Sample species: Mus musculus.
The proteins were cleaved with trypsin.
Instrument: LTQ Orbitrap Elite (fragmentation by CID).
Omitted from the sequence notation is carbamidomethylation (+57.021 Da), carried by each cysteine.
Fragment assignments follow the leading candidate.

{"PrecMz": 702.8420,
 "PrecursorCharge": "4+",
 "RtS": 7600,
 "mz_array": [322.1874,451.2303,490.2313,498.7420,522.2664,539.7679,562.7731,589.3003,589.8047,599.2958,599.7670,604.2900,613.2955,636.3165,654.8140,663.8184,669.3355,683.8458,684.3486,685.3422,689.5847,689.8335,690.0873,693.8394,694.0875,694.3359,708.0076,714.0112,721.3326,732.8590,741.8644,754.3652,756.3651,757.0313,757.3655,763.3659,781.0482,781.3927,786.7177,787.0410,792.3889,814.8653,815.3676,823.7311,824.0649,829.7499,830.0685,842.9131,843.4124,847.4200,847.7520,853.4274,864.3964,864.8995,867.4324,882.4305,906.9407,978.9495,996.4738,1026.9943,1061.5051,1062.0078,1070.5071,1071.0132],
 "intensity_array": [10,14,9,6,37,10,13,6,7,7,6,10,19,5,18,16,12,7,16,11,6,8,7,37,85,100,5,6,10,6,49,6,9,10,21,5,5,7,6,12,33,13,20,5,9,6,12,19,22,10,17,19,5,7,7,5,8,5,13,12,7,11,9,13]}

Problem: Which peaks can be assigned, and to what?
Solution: [(322.1874, "y2+ +FR"), (451.2303, "y3+ +E"), (522.2664, "y4+ +A"), (669.3355, "y5+ +F"), (756.3651, "y6+ +S"), (684.3486, "y12++"), (741.8644, "y13++ +D"), (792.3889, "y14++ +T"), (842.9131, "y15++ +T"), (906.9407, "y16++ +Q"), (829.7499, "y21+++"), (853.4274, "y22+++ +A"), (882.4305, "y23+++ +S"), (867.4324, "b7+"), (996.4738, "b8+ +E"), (498.7420, "b8++"), (562.7731, "b9++ +Q"), (613.2955, "b10++ +T"), (663.8184, "b11++ +T"), (721.3326, "b12++ +D"), (1026.9943, "b18++"), (1070.5071, "b19++ +S"), (714.0112, "b19+++"), (786.7177, "b21+++ +FA"), (732.8590, "y13-H2O++"), (490.2313, "b8-NH3++"), (604.2900, "b10-H2O++"), (654.8140, "b11-H2O++"), (1061.5051, "b19-H2O++"), (1062.0078, "b19-NH3++"), (843.4124, "y15++ isotope"), (1071.0132, "b19++ isotope")]

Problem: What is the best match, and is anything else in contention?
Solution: YSAFRELEQTTDSKPLGESFAEFR (0.99)

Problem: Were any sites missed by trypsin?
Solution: 1; cleavage was missed after R5.

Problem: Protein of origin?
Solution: Synergin gamma (Synrg, Q5SV85), residues 535 to 558.

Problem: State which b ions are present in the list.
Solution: b7, b8, b9, b10, b11, b12, b18, b19 and b21.